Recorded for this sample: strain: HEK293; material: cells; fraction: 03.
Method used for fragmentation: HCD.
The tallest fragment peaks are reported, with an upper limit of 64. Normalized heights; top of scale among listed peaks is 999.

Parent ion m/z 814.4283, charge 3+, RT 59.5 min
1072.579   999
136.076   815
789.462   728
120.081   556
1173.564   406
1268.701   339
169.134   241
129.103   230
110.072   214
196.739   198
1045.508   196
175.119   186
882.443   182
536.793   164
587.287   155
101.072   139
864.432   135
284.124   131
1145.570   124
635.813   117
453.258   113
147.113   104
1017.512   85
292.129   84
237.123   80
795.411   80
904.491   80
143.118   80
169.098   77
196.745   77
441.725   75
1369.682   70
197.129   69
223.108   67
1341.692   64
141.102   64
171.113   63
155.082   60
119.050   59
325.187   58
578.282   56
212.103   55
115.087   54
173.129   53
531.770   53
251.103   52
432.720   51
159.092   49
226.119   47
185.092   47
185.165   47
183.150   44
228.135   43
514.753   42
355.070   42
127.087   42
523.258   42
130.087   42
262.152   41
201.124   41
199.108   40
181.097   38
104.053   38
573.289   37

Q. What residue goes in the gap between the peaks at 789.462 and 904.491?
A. The match is aspartate (D): gap 115.029, residue mass 115.027.

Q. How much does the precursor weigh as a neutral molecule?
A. The expression (m/z − 1.00728) × 3 evaluates to 2440.263 Da.

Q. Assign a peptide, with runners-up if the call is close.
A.
1. PRAQPSSASYQPVPADPFAIVSR [near certain, 99%]

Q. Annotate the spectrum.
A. y10 = 1072.579; imm. Y = 136.076; y7 = 789.462; imm. F = 120.081; b11 = 1173.564; y12 = 1268.701; internal-PV-CO = 169.134; b10 = 1045.508; y1 = 175.119; b9 = 882.443; y10 2+ = 536.793; b11 2+ = 587.287; imm. Q = 101.072; b9-H2O = 864.432; internal-PAD = 284.124; a11 = 1145.570; b12 2+ = 635.813; b4 = 453.258; a10 = 1017.512; internal-YQ = 292.129; b8 = 795.411; y8 = 904.491; internal-PA = 169.098; b9 2+ = 441.725; b13 = 1369.682; internal-PV = 197.129; internal-SY-CO = 223.108; a13 = 1341.692; internal-PA-CO = 141.102; internal-QPV = 325.187; b11-H2O 2+ = 578.282; internal-SY = 251.103; b9-H2O 2+ = 432.720; internal-QP = 226.119; internal-PS = 185.092; b10 2+ = 523.258; y2 = 262.152

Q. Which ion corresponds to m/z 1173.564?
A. The ion observed at m/z 1173.564 is b11. It represents the first 11 residues (PRAQPSSASYQ), charge 1+.